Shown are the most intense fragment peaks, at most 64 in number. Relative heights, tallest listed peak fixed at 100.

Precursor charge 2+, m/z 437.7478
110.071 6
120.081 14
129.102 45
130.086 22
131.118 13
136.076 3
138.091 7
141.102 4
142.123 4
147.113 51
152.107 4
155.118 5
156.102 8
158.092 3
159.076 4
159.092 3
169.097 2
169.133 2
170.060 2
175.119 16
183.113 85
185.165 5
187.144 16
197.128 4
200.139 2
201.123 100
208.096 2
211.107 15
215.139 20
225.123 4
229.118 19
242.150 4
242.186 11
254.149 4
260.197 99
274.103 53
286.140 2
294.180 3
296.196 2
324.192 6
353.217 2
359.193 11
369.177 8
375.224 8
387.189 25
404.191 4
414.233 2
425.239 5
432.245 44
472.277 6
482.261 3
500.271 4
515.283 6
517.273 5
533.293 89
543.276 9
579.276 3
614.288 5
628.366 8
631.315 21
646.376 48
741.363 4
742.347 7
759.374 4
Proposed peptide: EVLTGDLK
Chance of being right: 0.99
Modified residues: none
Calculated mass: 873.4807 Da
Cleavages seen: 6 of 7
What each peak is:
129.102  y1-H2O
130.086  y1-NH3
147.113  y1
159.076  int. TG
187.144  int. LT-CO
197.128  int. LT-H2O
201.123  a2
211.107  b2-H2O
215.139  int. LT
229.118  b2
242.186  y2-H2O
260.197  y2
274.103  int. TGD
286.140  int. GDL
324.192  b3-H2O
375.224  y3
387.189  int. LTGD
414.233  y4-H2O
425.239  b4-H2O
432.245  y4
472.277  a5
482.261  b5-H2O
500.271  b5
515.283  y5-H2O
533.293  y5
628.366  y6-H2O
646.376  y6

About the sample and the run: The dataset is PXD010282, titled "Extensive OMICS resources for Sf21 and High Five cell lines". Organisms in this study: Spodoptera frugiperda and Trichoplusia ni. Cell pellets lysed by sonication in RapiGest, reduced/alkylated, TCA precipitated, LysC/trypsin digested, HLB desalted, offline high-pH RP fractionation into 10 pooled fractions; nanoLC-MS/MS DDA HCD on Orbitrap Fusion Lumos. Proteolysis: trypsin. Fragments with a clear isotope pattern were recalculated as singly charged ions.